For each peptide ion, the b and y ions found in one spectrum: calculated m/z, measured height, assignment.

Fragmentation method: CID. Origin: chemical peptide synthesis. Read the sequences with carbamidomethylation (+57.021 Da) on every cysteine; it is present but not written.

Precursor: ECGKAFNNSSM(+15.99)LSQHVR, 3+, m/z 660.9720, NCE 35
206.127:4 y3++; 238.102:2 b4++; 270.156:5 y4++; 274.187:21 y2; 290.081:6 b2; 313.672:6 y5++; 347.102:6 b3; 347.155:6 b6++; 370.214:11 y6++; 404.176:8 b7++
411.246:46 y3; 443.732:20 y7++; 461.198:8 b8++; 475.197:5 b4; 487.248:40 y8++; 530.764:30 y9++; 539.305:42 y4; 546.234:23 b5; 548.230:10 b10++; 587.785:22 y10++
621.748:19 b11++; 626.337:100 y5; 644.807:66 y11++; 678.290:6 b12++; 693.302:12 b6; 718.341:34 y12++; 739.421:55 y6; 753.860:78 y13++; 807.345:12 b7; 817.907:18 y14++
846.418:82 y15++; 854.364:23 b15++; 886.456:42 y7; 903.898:39 b16++; 921.388:5 b8; 926.433:7 y16++; 973.488:34 y8; 1008.420:6 b9; 1060.520:18 y9; 1095.452:3 b10
1174.563:5 y10; 1242.488:3 b11; 1288.606:1 y11; 1355.572:1 b12; 1442.604:1 b13

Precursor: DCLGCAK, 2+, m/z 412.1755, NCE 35
147.113:11 y1; 218.105:4 y4++; 218.150:4 y2; 274.647:3 y5++; 276.065:60 b2; 354.662:25 y6++; 378.181:8 y3; 389.149:30 b3; 435.202:72 y4; 446.170:9 b4
548.286:100 y5; 606.201:4 b5; 677.238:7 b6; 708.317:3 y6

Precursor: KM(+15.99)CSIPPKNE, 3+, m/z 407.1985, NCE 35
138.572:1 b2++; 148.060:1 y1; 244.129:1 y4++; 262.103:3 y2; 262.104:3 b4++; 276.138:1 b2; 292.656:100 y5++; 318.646:51 b5++; 349.198:1 y6++; 367.172:11 b6++
392.714:6 y7++; 472.729:6 y8++; 479.746:1 b8++; 487.251:11 y4; 523.200:9 b4; 536.768:3 b9++; 546.247:1 y9++; 584.304:78 y5; 636.284:45 b5; 697.388:1 y6
733.337:1 b6

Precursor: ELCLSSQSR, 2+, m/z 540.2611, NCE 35
175.119:2 y1; 243.134:4 b2; 262.151:18 y2; 339.182:1 y6++; 390.210:13 y3; 403.165:9 b3; 419.198:36 y7++; 475.740:2 y8++; 477.242:48 y4; 516.249:7 b4
564.274:100 y5; 603.281:4 b5; 677.358:34 y6; 690.313:1 b6; 818.371:4 b7; 837.388:19 y7; 905.403:1 b8; 950.472:1 y8

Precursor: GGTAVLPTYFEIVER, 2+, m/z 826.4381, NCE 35
287.135:1 b4; 304.162:1 y2; 386.203:6 b5; 403.230:2 y3; 478.248:1 y7++; 499.287:16 b6; 516.314:1 y4; 577.298:2 y9++; 596.340:1 b7; 633.840:5 y10++
645.357:2 y5; 683.374:1 y11++; 697.388:1 b8; 718.893:1 y12++; 769.417:1 y13++; 792.425:4 y6; 797.927:1 y14++; 860.451:2 b9; 955.488:2 y7; 1007.520:1 b10
1056.536:2 y8; 1136.562:2 b11; 1153.589:100 y9; 1249.646:2 b12; 1266.673:28 y10; 1348.715:1 b13; 1365.741:4 y11; 1436.778:1 y12; 1477.757:1 b14

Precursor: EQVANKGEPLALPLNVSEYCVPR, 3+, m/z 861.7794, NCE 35
258.108:1 b2; 266.139:1 y4++; 272.172:12 y2; 347.671:1 y5++; 357.177:2 b3; 364.190:1 b7++; 371.240:8 y3; 412.192:1 y6++; 428.214:1 b4; 477.238:1 b9++
505.242:2 y8++; 531.271:14 y4; 533.780:3 b10++; 542.257:2 b5; 562.264:1 y9++; 569.299:16 b11++; 625.841:36 b12++; 667.332:95 y11++; 670.352:3 b6; 674.367:7 b13++
694.334:21 y5; 723.874:22 y12++; 727.373:13 b7; 730.909:7 b14++; 759.393:9 y13++; 787.930:12 b15++; 815.935:2 y14++; 823.377:18 y6; 837.465:100 b16++; 856.416:1 b8
880.981:6 b17++; 910.409:72 y7; 945.502:16 b18++; 953.469:1 b9; 1009.477:13 y8; 1021.541:2 y18++; 1027.034:13 b19++; 1066.553:4 b10; 1078.562:3 y19++; 1107.049:17 b20++
1114.081:2 y20++; 1123.520:18 y9; 1137.590:11 b11; 1156.583:63 b21++; 1163.615:7 y21++; 1205.110:2 b22++; 1227.644:1 y22++; 1236.604:3 y10; 1250.674:40 b12; 1333.657:51 y11
1347.727:1 b13; 1446.741:5 y12; 1460.811:1 b14; 1517.778:1 y13; 1673.922:1 b16; 1889.997:1 b18

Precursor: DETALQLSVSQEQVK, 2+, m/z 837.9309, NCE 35
245.077:1 b2; 246.181:1 y2; 346.124:2 b3; 374.240:5 y3; 409.224:1 y7++; 417.162:5 b4; 452.740:1 y8++; 503.282:17 y4; 509.282:1 y9++; 530.246:13 b5
573.312:1 y10++; 629.854:2 y11++; 631.341:22 y5; 658.304:15 b6; 665.372:1 y12++; 715.896:8 y13++; 718.373:100 y6; 771.388:43 b7; 780.417:3 y14++; 817.441:31 y7
858.420:13 b8; 904.473:74 y8; 957.489:22 b9; 1017.557:43 y9; 1044.521:11 b10; 1145.616:35 y10; 1172.579:9 b11; 1258.700:12 y11; 1301.622:11 b12; 1329.737:5 y12
1429.681:10 b13; 1430.785:2 y13; 1528.749:23 b14

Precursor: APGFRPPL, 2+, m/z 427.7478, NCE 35
132.102:2 y1; 169.097:6 b2; 226.119:1 b3; 229.155:1 y2; 265.148:1 b5++; 315.192:2 y5++; 326.207:5 y3; 343.703:2 y6++; 362.200:9 b7++; 373.187:2 b4
392.229:100 y7++; 482.309:5 y4; 529.288:3 b5; 626.341:1 b6; 629.377:3 y5; 686.398:30 y6; 723.394:3 b7; 783.451:1 y7

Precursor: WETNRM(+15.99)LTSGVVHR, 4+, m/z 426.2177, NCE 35
156.593:1 y2++; 175.119:4 y1; 206.127:3 y3++; 252.477:1 y7+++; 284.172:2 y5++; 290.171:1 y8+++; 312.178:8 y2; 316.129:4 b2; 339.183:3 y9+++; 378.212:8 y7++
391.217:4 y10+++; 411.246:21 y3; 417.682:100 b6++; 429.231:1 y11+++; 434.754:1 y8++; 462.914:29 y12+++; 474.224:2 b7++; 505.928:16 y13+++; 508.271:4 y9++; 510.315:5 y4
524.748:4 b8++; 531.220:5 b4; 567.336:3 y5; 568.264:4 b9++; 586.322:1 y10++; 596.774:4 b10++; 643.343:1 y11++; 646.309:2 b11++; 654.368:4 y6; 687.321:1 b5
695.843:1 b12++; 755.416:2 y7; 764.372:1 b13++; 868.500:1 y8

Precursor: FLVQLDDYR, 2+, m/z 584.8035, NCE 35
175.119:1 y1; 261.160:59 b2; 284.622:1 y4++; 338.182:57 y2; 341.164:3 y5++; 360.228:23 b3; 405.193:2 y6++; 453.209:9 y3; 454.727:54 y7++; 488.287:16 b4
511.269:6 y8++; 568.236:51 y4; 601.371:18 b5; 681.320:63 y5; 716.398:7 b6; 809.379:90 y6; 831.425:42 b7; 908.447:100 y7; 994.488:4 b8; 1021.531:5 y8

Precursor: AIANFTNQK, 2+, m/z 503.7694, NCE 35
147.113:1 y1; 185.128:24 b2; 256.166:9 b3; 275.171:4 y2; 319.169:1 y5++; 370.208:8 b4; 376.190:1 y6++; 389.214:21 y3; 411.709:29 y7++; 468.251:5 y8++
490.262:34 y4; 517.277:10 b5; 618.325:6 b6; 637.330:17 y5; 732.367:3 b7; 751.373:34 y6; 822.410:100 y7; 860.426:2 b8; 935.495:1 y8

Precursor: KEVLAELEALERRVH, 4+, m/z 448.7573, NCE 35
156.077:3 y1; 179.110:1 b3++; 189.787:1 y4+++; 206.127:1 y3++; 232.802:1 y5+++; 235.652:1 b4++; 255.145:1 y2; 258.145:2 b2; 270.496:1 y6+++; 271.171:5 b5++
284.177:4 y4++; 294.175:1 y7+++; 335.692:8 b6++; 337.189:2 y8+++; 348.699:4 y5++; 357.213:7 b3; 374.884:40 y9+++; 392.234:4 b7++; 405.241:7 y6++; 411.246:1 y3
417.898:5 y10+++; 440.759:36 y7++; 441.577:19 y11+++; 456.755:2 b8++; 461.261:1 b12+++; 470.297:28 b4; 479.272:2 y12+++; 492.274:1 b9++; 505.281:71 y8++; 512.295:2 y13+++
513.295:1 b13+++; 541.334:28 b5; 546.318:2 b14+++; 548.816:1 b10++; 555.309:2 y14+++; 561.823:100 y9++; 567.347:1 y4; 613.337:1 b11++; 626.344:39 y10++; 661.862:10 y11++
670.377:32 b6; 691.388:1 b12++; 696.390:1 y5; 718.404:2 y12++; 769.438:1 b13++; 783.461:4 b7; 809.474:1 y6; 832.460:1 y14++; 912.504:1 b8; 983.541:1 b9